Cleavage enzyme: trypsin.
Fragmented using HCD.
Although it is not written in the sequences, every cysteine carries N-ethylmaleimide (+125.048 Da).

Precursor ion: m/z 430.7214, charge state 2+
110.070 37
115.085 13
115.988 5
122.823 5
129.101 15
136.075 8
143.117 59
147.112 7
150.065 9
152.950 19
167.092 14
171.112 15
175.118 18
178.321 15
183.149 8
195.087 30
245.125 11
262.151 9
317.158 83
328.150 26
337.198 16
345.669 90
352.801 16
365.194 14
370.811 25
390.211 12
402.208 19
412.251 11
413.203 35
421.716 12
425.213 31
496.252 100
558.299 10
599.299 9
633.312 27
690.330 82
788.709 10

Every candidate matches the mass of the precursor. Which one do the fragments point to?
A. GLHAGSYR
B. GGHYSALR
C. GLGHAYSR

C

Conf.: 0.99
Peak labels: 110.070 (H immonium), 136.075 (Y immonium), 143.117 (a2), 167.092 (internal GH-CO), 171.112 (b2), 175.118 (y1), 195.087 (internal GH), 245.125 (y2-NH3), 262.151 (y2), 317.158 (y5²⁺), 337.198 (a4), 345.669 (y6²⁺), 365.194 (b4), 402.208 (y7²⁺), 421.716 (prec-H2O²⁺), 425.213 (y3), 496.252 (y4), 599.299 (b6), 633.312 (y5), 690.330 (y6)